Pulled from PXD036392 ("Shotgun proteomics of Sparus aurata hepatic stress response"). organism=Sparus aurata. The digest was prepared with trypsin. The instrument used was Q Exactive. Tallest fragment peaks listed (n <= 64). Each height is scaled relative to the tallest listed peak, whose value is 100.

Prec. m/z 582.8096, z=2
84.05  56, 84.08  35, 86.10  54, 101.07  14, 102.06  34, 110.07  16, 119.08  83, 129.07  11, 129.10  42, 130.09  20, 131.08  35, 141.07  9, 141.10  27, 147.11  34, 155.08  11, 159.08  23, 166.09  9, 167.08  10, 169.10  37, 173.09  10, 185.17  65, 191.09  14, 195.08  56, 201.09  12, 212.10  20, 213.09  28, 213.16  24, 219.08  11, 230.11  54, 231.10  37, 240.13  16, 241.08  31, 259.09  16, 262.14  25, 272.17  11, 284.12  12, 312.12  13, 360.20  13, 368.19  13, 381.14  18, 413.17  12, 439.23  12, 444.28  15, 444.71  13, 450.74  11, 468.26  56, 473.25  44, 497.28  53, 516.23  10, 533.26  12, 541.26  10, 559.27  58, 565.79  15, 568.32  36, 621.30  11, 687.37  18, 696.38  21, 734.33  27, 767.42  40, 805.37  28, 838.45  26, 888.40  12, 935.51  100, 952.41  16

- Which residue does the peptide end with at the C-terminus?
  R = arginine.

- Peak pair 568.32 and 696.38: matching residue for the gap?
  Spacing 128.06 -> glutamine (Q), residue mass 128.06.

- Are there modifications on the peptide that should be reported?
  Negative.

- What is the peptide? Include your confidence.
  TQPAAQAPQPR, confident

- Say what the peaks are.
  84.05: Q-NH3 immonium, 101.07: Q immonium, 212.10: b2-H2O, 213.09: b2-NH3, 230.11: b2, 240.13: internal PAA, 272.17: y2, 368.19: internal QPAA, 439.23: internal PAAQA, 468.26: y9^2, 497.28: y4, 568.32: y5, 696.38: y6, 767.42: y7, 838.45: y8, 935.51: y9

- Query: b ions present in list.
  b2.

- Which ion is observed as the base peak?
  m/z 935.51: y9, the last 9 residues (PAAQAPQPR), charge 1+.

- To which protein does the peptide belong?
  3-phosphoinositide-dependent protein kinase 1 (PDPK1, A0A671WI52), residues 84 to 94.